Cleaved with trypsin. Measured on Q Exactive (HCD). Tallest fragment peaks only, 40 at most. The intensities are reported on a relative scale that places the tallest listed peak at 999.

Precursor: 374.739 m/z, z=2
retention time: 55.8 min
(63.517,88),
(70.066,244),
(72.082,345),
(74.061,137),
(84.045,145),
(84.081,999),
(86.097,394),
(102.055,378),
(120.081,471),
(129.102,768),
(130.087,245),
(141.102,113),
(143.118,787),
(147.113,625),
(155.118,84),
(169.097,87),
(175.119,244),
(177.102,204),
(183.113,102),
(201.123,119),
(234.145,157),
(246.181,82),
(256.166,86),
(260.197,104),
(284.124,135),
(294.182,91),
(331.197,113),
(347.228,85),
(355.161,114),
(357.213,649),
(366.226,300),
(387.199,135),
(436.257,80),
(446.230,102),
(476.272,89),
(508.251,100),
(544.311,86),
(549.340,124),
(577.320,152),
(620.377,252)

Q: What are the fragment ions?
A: y_1 +K = 147.113, y_2 +F = 294.182, y_4 +AA = 436.257, y_5 +I = 549.340, y_6 +A = 620.377, y_1-H2O = 129.102, y_1-NH3 = 130.087, b_2-NH3 = 183.113, p-NH3 2+ = 366.226, internal-AIA = 256.166, imm. K-NH3 = 84.081, imm. L/I = 86.097, imm. F = 120.081

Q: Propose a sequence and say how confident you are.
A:
1) KAIAAFK, 99%

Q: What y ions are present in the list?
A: y1, y2, y4, y5 and y6.

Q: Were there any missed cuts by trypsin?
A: 1, after K1.